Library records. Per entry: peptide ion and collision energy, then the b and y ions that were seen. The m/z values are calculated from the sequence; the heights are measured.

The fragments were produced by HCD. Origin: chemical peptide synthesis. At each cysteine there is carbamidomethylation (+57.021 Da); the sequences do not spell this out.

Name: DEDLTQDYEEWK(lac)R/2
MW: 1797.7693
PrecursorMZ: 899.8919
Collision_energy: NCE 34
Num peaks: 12
175.119 100 y1
245.077 47 b2
360.104 68 b3
375.235 22 y2
561.314 16 y3
574.235 11 b5
690.357 22 y4
819.400 31 y5
982.463 47 y6
1097.490 55 y7
1225.548 40 y8
1326.596 74 y9

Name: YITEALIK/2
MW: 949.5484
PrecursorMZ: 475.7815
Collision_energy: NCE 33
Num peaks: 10
147.113 62 y1
260.197 35 y2
277.155 14 b2
373.281 16 y3
444.318 23 y4
573.361 12 y5
578.282 11 b5
674.408 100 y6
691.366 39 b6
787.492 20 y7

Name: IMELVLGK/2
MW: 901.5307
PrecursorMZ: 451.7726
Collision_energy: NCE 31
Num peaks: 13
147.113 57 y1
204.134 36 y2
245.132 28 b2
317.218 36 y3
374.174 30 b3
395.231 9 y7 2+
416.287 22 y4
487.258 14 b4
529.371 23 y5
586.327 1 b5
658.413 100 y6
756.432 3 b7
789.454 89 y7

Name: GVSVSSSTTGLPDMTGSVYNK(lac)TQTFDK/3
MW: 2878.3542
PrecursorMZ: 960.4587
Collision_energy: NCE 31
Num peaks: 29
147.113 100 y1
157.097 29 b2
244.129 26 b3
262.140 40 y2
343.198 7 b4
409.208 10 y3
430.230 17 b5
470.243 14 y7 2+
510.256 25 y4
638.314 31 y5
730.357 1 y12 2+
739.362 40 y6
806.389 11 b9
863.411 1 b10
939.478 10 y7
976.495 5 b11
1037.494 4 y18 2+
1053.521 21 y8
1138.541 3 y20 2+
1185.560 3 b23 2+
1188.574 4 b13
1216.584 18 y9
1225.573 10 y22 2+
1315.653 11 y10
1319.615 1 b14
1402.685 23 y11
1411.674 5 y26 2+
1459.706 12 y12
1663.784 2 b18

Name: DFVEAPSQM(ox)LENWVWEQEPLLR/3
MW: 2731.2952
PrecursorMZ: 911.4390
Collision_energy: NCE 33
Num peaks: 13
175.119 60 y1
263.103 77 b2
288.203 10 y2
362.171 28 b3
491.214 17 b4
498.340 65 y4
627.382 17 y5
755.441 36 y6
874.394 5 b8
884.484 39 y7
1070.563 100 y8
1169.631 27 y9
1469.754 10 y11

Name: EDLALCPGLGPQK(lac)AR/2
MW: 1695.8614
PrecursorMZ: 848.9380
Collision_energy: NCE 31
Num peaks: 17
175.119 100 y1
245.077 25 b2
246.156 3 y2
358.161 30 b3
429.198 30 b4
446.272 5 y3
498.285 27 y9 2+
542.282 22 b5
574.331 1 y4
634.843 2 y11 2+
671.383 6 y5
728.405 23 y6
898.510 15 y8
995.563 70 y9
1123.545 5 b11
1155.594 5 y10
1452.799 1 y13

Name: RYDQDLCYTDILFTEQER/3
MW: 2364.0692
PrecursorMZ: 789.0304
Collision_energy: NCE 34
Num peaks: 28
175.119 21 y1
304.162 5 y2
320.172 2 b2
339.646 2 b5 2+
396.188 6 b6 2+
432.220 15 y3
435.199 11 b3
476.203 4 b7 2+
557.735 2 b8 2+
561.263 17 y4
563.257 6 b4
608.259 3 b9 2+
662.310 48 y5
665.772 2 b10 2+
678.284 34 b5
791.368 51 b6
809.379 100 y6
922.463 60 y7
951.399 44 b7
1035.547 14 y8
1114.462 10 b8
1150.574 17 y9
1215.510 4 b9
1251.622 12 y10
1330.537 71 b10
1414.685 5 y11
1443.621 12 b11
1556.705 5 b12